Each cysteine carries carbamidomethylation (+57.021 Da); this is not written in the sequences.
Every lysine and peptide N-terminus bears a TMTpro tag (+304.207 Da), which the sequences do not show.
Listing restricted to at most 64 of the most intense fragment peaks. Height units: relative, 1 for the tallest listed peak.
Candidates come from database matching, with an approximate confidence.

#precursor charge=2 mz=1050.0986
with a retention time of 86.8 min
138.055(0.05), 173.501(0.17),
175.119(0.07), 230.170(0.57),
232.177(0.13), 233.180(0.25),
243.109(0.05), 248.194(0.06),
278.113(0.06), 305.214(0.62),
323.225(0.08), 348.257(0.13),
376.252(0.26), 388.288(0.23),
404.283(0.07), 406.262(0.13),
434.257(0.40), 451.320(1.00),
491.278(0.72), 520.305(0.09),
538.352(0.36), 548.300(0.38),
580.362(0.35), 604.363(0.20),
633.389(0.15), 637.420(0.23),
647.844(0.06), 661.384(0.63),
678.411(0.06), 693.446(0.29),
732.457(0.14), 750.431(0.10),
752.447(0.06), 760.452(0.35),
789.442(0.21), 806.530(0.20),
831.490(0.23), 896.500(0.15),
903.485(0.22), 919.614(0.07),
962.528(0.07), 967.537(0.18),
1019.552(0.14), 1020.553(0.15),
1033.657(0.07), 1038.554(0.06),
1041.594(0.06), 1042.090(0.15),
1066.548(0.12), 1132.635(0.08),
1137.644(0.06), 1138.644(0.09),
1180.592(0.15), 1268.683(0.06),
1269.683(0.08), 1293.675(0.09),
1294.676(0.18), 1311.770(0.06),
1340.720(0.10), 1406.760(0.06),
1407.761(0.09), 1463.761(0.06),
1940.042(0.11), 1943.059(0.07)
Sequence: ENLQNYNLLLEK
Estimated confidence: confident
Modifications: only the fixed ones; Monoisotopic mass: 2098.1920 Da; Cleavages seen: 11 of 11; Protein: SKI3 subunit of superkiller complex (Skic3, D3ZL50); Location: 1314-1325; Organism: Rattus norvegicus; Neutral mass: 2098.183 Da; Order taken from the database: none
Peaks accounted for:
y1: 451.320
y2: 580.362
y3: 693.446
y4: 806.530
y5: 919.614
y6: 1033.657
b1: 434.257
b2: 548.300
b3: 661.384
b4: 789.442
b5: 903.485
b6: 1066.548
b7: 1180.592
b8: 1293.675
b9: 1406.760
a1: 406.262
a2: 520.305
a3: 633.389
a6: 1038.554
precursor-NH3^2: 1041.594
cleaved tag: 305.214
b9 iso1: 1407.761
Probable second peptide in the scan: ADIGVAMGIAGSDVSK, 2+, precursor 1050.08. Ions: b2 491.278, y2 538.352, b3 604.363, y3 637.420, y4 752.447, b5 760.452, b6 831.490, y6 896.500, b7 962.528, y7 967.537, b8 1019.552, b9 1132.635, y9 1137.644, y10 1268.683

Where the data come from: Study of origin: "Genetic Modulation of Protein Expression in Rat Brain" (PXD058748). The biological source of the sample is Rattus norvegicus. The protein sample was treated with trypsin for digestion. Instrument: Orbitrap Fusion (fragmentation by HCD).